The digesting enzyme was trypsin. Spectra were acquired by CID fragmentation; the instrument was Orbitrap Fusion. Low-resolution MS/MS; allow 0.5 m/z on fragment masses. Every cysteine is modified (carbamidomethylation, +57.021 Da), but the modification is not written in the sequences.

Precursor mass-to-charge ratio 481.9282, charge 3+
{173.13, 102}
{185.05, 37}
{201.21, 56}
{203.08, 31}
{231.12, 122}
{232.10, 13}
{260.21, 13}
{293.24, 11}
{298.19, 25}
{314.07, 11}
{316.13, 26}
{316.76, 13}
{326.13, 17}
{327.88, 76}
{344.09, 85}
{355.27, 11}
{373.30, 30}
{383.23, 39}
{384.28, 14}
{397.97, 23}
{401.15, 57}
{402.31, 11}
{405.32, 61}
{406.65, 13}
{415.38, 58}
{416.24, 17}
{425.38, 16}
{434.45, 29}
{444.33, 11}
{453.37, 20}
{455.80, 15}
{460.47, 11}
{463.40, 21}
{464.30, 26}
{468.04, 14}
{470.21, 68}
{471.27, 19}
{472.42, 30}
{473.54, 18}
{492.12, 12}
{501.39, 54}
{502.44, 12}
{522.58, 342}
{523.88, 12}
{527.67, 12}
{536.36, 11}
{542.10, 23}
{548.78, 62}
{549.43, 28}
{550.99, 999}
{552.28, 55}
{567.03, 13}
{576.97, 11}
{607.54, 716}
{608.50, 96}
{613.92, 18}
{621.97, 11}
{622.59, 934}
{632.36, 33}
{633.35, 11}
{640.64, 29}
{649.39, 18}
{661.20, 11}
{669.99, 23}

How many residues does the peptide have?
Length: 13 residues.

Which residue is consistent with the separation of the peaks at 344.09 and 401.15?
Delta = 57.06; match: glycine (G) (residue mass 57.02).

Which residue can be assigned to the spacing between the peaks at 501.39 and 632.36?
Here the gap is 130.97, a match for methionine (M) with its residue mass of 131.04.

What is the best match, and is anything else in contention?
DDLGPDKAMQLLK
Match probability: 99%
Other candidates: none in contention

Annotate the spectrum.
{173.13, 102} ?
{185.05, 37} ?
{201.21, 56} ?
{203.08, 31} a2
{231.12, 122} b2
{232.10, 13} ?
{260.21, 13} ?
{293.24, 11} ?
{298.19, 25} ?
{314.07, 11} ?
{316.13, 26} a3
{316.76, 13} ?
{326.13, 17} ?
{327.88, 76} ?
{344.09, 85} b3
{355.27, 11} ?
{373.30, 30} y3
{383.23, 39} b4-H2O
{384.28, 14} b4-H2O isotope
{397.97, 23} ?
{401.15, 57} b4
{402.31, 11} b4 isotope
{405.32, 61} ?
{406.65, 13} ?
{415.38, 58} ?
{416.24, 17} ?
{425.38, 16} ?
{434.45, 29} ?
{444.33, 11} ?
{453.37, 20} ?
{455.80, 15} ?
{460.47, 11} ?
{463.40, 21} ?
{464.30, 26} ?
{468.04, 14} ?
{470.21, 68} ?
{471.27, 19} ?
{472.42, 30} ?
{473.54, 18} ?
{492.12, 12} ?
{501.39, 54} y4
{502.44, 12} y4 isotope
{522.58, 342} y9 2+
{523.88, 12} ?
{527.67, 12} ?
{536.36, 11} ?
{542.10, 23} ?
{548.78, 62} ?
{549.43, 28} ?
{550.99, 999} y10 2+
{552.28, 55} ?
{567.03, 13} ?
{576.97, 11} ?
{607.54, 716} y11 2+
{608.50, 96} ?
{613.92, 18} ?
{621.97, 11} ?
{622.59, 934} ?
{632.36, 33} y5
{633.35, 11} y5 isotope
{640.64, 29} ?
{649.39, 18} ?
{661.20, 11} ?
{669.99, 23} ?

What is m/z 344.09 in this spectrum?
It is b3 at m/z 344.09: the first 3 residues (DDL), charge 1+.